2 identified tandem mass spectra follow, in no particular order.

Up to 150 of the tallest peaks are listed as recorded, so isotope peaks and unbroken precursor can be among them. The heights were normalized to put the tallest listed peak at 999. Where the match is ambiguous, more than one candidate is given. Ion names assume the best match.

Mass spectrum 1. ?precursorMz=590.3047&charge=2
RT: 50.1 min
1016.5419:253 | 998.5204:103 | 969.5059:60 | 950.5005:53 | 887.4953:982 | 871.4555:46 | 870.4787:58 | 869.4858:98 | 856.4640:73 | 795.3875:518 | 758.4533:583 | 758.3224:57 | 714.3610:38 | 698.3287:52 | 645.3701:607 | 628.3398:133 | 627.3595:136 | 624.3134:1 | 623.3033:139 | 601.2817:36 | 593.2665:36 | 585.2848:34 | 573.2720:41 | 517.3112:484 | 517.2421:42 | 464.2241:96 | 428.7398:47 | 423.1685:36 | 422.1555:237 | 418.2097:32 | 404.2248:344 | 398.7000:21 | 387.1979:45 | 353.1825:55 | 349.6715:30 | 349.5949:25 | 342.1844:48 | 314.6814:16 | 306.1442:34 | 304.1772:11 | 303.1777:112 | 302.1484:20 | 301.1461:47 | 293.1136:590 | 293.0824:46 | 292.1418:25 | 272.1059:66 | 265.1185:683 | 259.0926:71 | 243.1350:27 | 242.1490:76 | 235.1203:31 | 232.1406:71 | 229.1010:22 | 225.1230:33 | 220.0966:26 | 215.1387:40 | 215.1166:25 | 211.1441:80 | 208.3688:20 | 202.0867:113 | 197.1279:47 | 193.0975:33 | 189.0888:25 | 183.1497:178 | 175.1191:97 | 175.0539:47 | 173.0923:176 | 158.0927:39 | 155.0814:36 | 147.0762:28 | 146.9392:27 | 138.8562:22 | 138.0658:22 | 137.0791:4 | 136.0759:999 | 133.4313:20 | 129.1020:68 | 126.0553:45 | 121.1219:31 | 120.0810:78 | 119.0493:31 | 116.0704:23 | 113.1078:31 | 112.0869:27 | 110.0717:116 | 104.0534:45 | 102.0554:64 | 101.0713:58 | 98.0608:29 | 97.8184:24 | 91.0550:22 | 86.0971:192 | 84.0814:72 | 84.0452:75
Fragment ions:
E-H2O immonium: 84.0452
L/I immonium: 86.0971
Q immonium: 101.0713
E immonium: 102.0554
R-NH3 immonium: 112.0869
Y immonium: 136.0759
Y immonium isotope: 137.0791
TA-H2O internal: 155.0814
y1-NH3: 158.0927
TA internal: 173.0923
y1: 175.1191
IT-H2O internal: 197.1279
y2-NH3: 215.1166
IT internal: 215.1387
EL-H2O internal: 225.1230
y2: 232.1406
LQ internal: 242.1490
EL internal: 243.1350
EE internal: 259.0926
a2: 265.1185
b2: 293.1136
y3: 303.1777
y4-NH3: 387.1979
y4: 404.2248
b3: 422.1555
y5: 517.3112
y6-H2O: 627.3595
y6-NH3: 628.3398
y6: 645.3701
y7: 758.4533
y8-H2O: 869.4858
y8: 887.4953
y9-H2O: 998.5204
y9: 1016.5419
Top candidate: YEELQITAGR, 99%
Mods: none | Cleavages seen: 9 of 9 | Order not shown by the fragments: none

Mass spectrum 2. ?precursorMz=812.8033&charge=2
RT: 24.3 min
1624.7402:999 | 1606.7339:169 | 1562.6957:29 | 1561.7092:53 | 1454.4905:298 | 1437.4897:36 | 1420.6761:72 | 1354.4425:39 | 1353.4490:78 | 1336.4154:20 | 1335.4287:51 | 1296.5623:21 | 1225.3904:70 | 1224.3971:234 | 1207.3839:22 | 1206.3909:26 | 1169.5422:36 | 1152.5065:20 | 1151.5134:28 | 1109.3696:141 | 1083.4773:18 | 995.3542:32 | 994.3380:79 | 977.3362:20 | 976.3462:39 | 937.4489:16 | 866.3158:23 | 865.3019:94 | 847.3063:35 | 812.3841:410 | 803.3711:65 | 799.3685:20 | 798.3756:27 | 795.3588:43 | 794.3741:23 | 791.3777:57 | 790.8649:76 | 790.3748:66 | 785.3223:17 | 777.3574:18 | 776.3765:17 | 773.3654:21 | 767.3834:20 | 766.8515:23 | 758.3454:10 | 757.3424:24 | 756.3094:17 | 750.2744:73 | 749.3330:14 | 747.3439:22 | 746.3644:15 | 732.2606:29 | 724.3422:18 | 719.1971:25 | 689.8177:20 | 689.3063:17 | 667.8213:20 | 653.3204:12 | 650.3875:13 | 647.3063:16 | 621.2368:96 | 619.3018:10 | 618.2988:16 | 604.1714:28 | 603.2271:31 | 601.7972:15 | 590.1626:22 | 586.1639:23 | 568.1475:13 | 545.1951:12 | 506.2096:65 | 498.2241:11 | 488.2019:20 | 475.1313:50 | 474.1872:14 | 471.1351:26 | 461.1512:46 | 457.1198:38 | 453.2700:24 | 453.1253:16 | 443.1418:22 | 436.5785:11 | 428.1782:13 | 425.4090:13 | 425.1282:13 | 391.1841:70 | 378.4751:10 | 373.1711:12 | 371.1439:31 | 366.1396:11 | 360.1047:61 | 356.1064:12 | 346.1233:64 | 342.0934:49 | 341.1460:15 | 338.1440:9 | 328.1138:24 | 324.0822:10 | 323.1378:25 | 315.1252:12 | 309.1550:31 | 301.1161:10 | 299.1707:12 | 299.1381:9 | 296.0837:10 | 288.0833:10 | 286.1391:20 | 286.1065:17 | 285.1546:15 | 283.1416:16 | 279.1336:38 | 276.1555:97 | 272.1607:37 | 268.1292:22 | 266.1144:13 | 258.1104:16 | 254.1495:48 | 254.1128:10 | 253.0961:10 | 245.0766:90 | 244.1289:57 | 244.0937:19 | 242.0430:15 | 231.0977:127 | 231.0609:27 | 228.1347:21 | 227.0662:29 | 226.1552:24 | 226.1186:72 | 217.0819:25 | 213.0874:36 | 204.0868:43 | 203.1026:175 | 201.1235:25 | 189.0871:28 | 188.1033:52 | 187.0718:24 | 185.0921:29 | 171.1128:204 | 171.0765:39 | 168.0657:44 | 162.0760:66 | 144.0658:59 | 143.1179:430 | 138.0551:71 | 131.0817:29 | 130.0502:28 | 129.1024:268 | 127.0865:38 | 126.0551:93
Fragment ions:
y1-H2O: 130.0502
a2: 143.1179
b2: 171.1128
b3-H2O: 254.1495
b3: 272.1607
y2: 276.1555
TED-H2O internal: 328.1138
EDD-H2O internal: 342.0934
TED internal: 346.1233
EDD internal: 360.1047
y3-H2O: 373.1711
y3: 391.1841
TEDD internal: 461.1512
DDED internal: 475.1313
y4-H2O: 488.2019
b5-H2O: 498.2241
y4: 506.2096
y5-H2O: 603.2271
y5: 621.2368
y6-H2O: 732.2606
y6: 750.2744
y7-H2O: 847.3063
y7: 865.3019
y8-H2O: 976.3462
y8-NH3: 977.3362
y8: 994.3380
y9: 1109.3696
y10-H2O: 1206.3909
y10-H2O isotope: 1207.3839
y10: 1224.3971
y10 isotope: 1225.3904
y11-H2O: 1335.4287
y11-NH3: 1336.4154
y11: 1353.4490
y11 isotope: 1354.4425
y12-NH3: 1437.4897
y12: 1454.4905
Top candidate: AVTEDDEDEDDDKE, 99%
Mods: none | Cleavages seen: 11 of 13 | Order not shown by the fragments: A1-V2, K13-E14

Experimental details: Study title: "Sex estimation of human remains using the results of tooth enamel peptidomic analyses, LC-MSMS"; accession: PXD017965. This one is from Homo sapiens. No protease step here; the peptides were measured undigested. The spectra were recorded on Q Exactive.